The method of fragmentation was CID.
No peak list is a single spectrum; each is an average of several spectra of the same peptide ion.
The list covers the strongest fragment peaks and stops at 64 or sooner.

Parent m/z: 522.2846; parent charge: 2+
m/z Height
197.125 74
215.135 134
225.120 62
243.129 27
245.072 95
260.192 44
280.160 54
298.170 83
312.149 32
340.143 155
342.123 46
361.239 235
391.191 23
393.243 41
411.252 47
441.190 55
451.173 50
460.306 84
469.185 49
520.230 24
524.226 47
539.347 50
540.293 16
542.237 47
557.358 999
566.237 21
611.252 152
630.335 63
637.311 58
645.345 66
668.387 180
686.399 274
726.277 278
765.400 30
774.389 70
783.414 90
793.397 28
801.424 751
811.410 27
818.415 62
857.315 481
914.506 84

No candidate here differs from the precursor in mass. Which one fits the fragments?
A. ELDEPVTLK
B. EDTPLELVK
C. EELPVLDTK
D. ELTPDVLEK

A
A count of matched b and y ions gives 8 for A, 2 for B, 2 for C and 3 for D.

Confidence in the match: 99%
What each peak is: 197.125 [internal PV]; 215.135 [a2]; 225.120 [b2-H2O]; 243.129 [b2]; 245.072 [internal DE]; 260.192 [y2]; 280.160 [internal PVT-H2O]; 298.170 [internal PVT]; 340.143 [b3-H2O]; 342.123 [internal DEP]; 361.239 [y3]; 411.252 [internal PVTL]; 441.190 [internal DEPV]; 460.306 [y4]; 469.185 [b4-H2O]; 539.347 [y5-H2O]; 557.358 [y5]; 566.237 [b5-H2O]; 668.387 [y6-H2O]; 686.399 [y6]; 783.414 [y7-H2O]; 801.424 [y7]; 914.506 [y8]